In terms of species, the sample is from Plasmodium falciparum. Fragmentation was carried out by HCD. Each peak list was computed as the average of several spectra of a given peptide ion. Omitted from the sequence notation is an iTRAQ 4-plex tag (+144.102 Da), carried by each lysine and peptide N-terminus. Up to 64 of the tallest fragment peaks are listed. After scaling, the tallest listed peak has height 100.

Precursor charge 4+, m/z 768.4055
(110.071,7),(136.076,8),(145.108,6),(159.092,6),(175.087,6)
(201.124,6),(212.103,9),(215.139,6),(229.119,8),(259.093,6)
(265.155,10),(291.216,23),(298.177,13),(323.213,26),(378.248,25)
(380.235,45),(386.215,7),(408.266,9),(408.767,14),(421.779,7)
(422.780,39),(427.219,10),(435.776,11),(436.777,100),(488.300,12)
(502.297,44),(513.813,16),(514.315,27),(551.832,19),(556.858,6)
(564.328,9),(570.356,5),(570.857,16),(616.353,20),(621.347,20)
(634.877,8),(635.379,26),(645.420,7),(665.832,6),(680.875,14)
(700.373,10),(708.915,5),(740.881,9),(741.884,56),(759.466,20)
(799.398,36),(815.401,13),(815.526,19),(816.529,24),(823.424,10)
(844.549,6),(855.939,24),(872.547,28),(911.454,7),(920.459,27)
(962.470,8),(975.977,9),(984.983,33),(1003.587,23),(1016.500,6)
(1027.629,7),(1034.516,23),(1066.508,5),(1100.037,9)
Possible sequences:
  KIDNLMVEELDGSKNEW[+15.9949]GWSK: 0.99
PTMs: oxidation on W17
Chemical formula: C125[13C]12H216N32[15N]4O41S
Cleavages seen: 15 of 20
Residues whose order the peaks leave open: K1-D3, G12-K14, N15-E16
Interpreted peaks: 145.108: whole tag, 159.092: imm(W), 201.124: internal ID-CO, 229.119: internal ID, 259.093: internal EE, 291.216: y1, 323.213: b3^2, 378.248: y2, 380.235: b4^2, 436.777: b5^2, 502.297: b6^2, 551.832: b7^2, 564.328: y3, 616.353: b8^2, 621.347: y4, 645.420: b3, 680.875: b9^2, 741.884: y10^2, 759.466: b4, 799.398: y11^2, 823.424: y5, 844.549: a5, 855.939: y12^2, 872.547: b5, 911.454: y13-H2O^2, 920.459: y13^2, 975.977: y14-H2O^2, 984.983: y14^2, 1003.587: b6, 1034.516: y15^2, 1066.508: y7, 1100.037: y16^2